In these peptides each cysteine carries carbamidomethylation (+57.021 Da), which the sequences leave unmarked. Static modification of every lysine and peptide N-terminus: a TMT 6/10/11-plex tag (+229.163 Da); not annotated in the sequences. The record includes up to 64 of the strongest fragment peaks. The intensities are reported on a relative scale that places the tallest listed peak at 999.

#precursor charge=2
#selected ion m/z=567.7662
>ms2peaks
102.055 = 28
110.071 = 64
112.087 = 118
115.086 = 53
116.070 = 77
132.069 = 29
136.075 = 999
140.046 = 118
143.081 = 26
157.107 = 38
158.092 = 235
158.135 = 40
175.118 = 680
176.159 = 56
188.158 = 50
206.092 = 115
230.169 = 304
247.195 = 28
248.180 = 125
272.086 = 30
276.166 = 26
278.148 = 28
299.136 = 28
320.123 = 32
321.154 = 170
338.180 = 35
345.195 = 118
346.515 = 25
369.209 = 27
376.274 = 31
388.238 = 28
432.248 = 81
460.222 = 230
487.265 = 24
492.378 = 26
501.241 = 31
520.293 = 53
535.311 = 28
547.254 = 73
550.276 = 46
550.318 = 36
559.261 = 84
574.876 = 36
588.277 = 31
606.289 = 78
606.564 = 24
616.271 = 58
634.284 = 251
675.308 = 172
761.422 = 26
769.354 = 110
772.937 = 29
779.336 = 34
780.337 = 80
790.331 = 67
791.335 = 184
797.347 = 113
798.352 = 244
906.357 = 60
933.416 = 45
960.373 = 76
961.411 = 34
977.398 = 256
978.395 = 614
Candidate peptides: {"DDSSYYR": 0.99}
Modified residues: only the fixed ones
Theoretical neutral mass: 1133.5192 Da
Precursor error: -1.2 ppm
Share of listed intensity explained: 56%
Backbone bonds with an ion: 6 of 6
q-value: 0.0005
Source protein: Regulator of G-protein signaling 7 (NEMVEDRAFT_v1g230662, A7SPN2)
Residues: 77-83
Protein's organism: Nematostella vectensis
Fragment matches: {"175.118": "y_1 +R", "338.180": "y_2 +Y", "501.241": "y_3 +Y", "588.277": "y_4 +S", "675.308": "y_5 +S", "790.331": "y_6 +D", "345.195": "b_1 +D", "460.222": "b_2 +D", "547.254": "b_3 +S", "634.284": "b_4 +S", "797.347": "b_5 +Y", "157.107": "y_1-H2O", "158.092": "y_1-NH3", "321.154": "y_2-NH3", "616.271": "b_4-H2O", "779.336": "b_5-H2O", "606.289": "a_4", "769.354": "a_5", "112.087": "Imm-R-NH3", "136.075": "Imm-Y", "230.169": "tag ion"}

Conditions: The sample analysed here came from Nematostella vectensis. Conditions of this sample: material: decellularized mesoglea (extracellular matrix). Digestion: trypsin. Data were collected on Q Exactive.